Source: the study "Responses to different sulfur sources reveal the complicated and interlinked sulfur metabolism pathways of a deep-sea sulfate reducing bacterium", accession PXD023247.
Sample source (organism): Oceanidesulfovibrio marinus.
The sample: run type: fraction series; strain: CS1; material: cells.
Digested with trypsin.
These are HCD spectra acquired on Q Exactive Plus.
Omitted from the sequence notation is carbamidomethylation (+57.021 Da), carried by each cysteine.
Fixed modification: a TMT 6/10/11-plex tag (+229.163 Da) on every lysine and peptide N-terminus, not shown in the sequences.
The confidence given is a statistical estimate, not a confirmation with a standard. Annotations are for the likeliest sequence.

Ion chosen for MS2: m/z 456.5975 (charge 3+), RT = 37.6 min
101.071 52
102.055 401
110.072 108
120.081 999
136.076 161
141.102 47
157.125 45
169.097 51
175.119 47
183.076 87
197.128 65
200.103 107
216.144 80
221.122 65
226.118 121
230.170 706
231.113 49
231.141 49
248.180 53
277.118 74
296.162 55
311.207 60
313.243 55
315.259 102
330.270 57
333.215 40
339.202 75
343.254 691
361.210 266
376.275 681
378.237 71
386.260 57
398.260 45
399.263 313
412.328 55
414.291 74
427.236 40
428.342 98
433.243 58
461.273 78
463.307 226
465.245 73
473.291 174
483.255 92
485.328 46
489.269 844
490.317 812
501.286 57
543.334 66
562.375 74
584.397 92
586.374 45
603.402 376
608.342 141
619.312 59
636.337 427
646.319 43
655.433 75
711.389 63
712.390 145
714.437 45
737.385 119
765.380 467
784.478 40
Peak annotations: 101.071 -> imm. Q; 102.055 -> imm. E; 120.081 -> imm. F; 230.170 -> intact tag; 277.118 -> FE internal; 333.215 -> a_1; 361.210 -> b_1; 376.275 -> y_1; 461.273 -> a_2; 473.291 -> y_2-NH3; 489.269 -> b_2; 490.317 -> y_2; 586.374 -> y_3-NH3; 603.402 -> y_3; 608.342 -> a_3; 619.312 -> b_3-NH3; 636.337 -> b_3; 714.437 -> y_4-H2O; 737.385 -> a_4; 765.380 -> b_4
Candidate: MQFELNK 0.99
Chemical formula: C56[13C]8H104N12[15N]2O16S
Monoisotopic mass: 1366.7685 Da
Error: +1.6 ppm
Explained intensity: 62%
Bond coverage: 6 of 6
Organism: Oceanidesulfovibrio marinus
Precursor neutral mass: 1366.771 Da